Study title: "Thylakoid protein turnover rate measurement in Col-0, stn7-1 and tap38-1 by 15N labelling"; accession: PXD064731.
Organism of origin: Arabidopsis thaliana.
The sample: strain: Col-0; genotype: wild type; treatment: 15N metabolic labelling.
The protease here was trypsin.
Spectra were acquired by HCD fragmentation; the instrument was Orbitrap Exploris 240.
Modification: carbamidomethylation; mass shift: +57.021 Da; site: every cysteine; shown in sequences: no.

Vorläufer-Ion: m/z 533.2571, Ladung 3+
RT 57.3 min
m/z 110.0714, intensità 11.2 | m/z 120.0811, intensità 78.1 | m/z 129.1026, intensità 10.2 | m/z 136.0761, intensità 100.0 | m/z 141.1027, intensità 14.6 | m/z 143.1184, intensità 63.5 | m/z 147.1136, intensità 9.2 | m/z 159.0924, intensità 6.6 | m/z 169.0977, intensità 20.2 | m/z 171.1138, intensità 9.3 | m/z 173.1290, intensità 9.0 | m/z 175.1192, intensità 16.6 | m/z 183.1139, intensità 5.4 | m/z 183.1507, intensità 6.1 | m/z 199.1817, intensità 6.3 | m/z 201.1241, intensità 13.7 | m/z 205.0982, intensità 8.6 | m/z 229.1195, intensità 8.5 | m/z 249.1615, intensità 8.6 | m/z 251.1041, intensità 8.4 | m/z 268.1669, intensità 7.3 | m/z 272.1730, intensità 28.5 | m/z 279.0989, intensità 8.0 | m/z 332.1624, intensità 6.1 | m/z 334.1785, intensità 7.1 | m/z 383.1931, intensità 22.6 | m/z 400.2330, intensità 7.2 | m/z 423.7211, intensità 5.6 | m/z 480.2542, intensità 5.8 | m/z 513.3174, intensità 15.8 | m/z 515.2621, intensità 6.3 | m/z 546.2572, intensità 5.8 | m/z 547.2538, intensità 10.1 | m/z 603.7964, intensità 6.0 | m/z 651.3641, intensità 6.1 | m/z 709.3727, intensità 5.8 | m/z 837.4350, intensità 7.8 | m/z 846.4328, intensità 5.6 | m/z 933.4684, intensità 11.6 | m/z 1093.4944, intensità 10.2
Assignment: none found